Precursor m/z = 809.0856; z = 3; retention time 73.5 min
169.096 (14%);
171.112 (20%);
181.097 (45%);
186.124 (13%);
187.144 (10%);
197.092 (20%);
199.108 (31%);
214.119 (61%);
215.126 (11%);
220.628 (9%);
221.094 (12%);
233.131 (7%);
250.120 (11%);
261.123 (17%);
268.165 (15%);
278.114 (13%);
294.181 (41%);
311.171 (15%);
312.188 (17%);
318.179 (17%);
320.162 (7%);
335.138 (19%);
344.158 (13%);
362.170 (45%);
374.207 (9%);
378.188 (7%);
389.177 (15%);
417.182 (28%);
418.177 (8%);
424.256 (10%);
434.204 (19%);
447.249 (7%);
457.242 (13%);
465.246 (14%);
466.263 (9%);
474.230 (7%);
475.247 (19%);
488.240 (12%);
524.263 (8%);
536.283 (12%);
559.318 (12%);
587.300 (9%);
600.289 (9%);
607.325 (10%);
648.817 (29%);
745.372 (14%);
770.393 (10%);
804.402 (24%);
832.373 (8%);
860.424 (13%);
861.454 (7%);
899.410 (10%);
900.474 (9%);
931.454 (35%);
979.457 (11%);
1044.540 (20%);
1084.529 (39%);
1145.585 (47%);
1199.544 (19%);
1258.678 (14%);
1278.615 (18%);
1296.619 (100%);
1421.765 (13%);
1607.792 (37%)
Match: VNYGVATIPTLPN[Deamidated]GKEYAAFGGGK (98%)
Mods: deamidation on N13
Formula: C111H169N27O34
Backbone bonds with an ion: 12 of 23
Source protein: Maltooligosaccharide ABC transporter solute-binding lipoprotein (malX, P59213)
Protein positions: 284-307
Species: Streptococcus pneumoniae
Interpreted peaks:
- a2, 186.124
- b2-NH3, 197.092
- b2, 214.119
- y4, 318.179
- YGV internal, 320.162
- NYG internal, 335.138
- b4-NH3, 417.182
- b4, 434.204
- y5, 465.246
- y6, 536.283
- y12²⁺, 600.289
- y7, 607.325
- y13²⁺, 648.817
- y8, 770.393
- y16²⁺, 804.402
- y9, 899.410
- y11, 1084.529
- y13-H2O, 1278.615
- y13, 1296.619
- y16, 1607.792

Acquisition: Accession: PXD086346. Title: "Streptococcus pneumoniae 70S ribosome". Taxon: Streptococcus pneumoniae TIGR4. Experimental condition: strain: TIGR4; material: purified 70S ribosome; genotype: wild type; extract: in-gel trypsin digest, three gel slices. The protease used was trypsin. Which instrument? Q Exactive HF.